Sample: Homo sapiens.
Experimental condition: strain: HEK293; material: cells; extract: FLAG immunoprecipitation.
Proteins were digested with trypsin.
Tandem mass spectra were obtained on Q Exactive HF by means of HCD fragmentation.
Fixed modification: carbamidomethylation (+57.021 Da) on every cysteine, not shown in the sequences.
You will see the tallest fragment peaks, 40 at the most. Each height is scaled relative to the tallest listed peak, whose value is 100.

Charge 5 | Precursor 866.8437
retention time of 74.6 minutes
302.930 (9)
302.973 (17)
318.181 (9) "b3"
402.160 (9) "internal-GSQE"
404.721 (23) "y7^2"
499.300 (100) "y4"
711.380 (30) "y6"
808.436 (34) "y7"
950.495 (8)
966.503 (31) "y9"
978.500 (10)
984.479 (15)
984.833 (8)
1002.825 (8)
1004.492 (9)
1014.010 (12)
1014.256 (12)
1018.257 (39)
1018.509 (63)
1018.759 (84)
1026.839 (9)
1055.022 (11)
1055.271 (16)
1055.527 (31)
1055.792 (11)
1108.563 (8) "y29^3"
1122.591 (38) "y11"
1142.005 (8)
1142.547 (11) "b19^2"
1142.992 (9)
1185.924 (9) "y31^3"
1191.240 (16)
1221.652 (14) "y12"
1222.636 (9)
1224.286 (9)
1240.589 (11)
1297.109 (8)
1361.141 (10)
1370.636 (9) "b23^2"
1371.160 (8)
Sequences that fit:
1) LFGSQEIMTEKDMELFRDIQEQALQKVGVTGPPDPQVR (90%)
Chemical formula: C189H305N51O61S2 | Mass error: +1.1 ppm | Explained intensity: 41% | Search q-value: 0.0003 | Protein match: Histone acetyltransferase KAT6A (KAT6A, Q92794) | Protein positions: 470-507 | Precursor neutral mass: 4329.182 Da | Residues whose order the peaks leave open: L1-G3, S4-I7, M8-T9, E10-I19, Q20-A23, L24-K26, G28-V29, T30-G31, P33-D34, P35-R38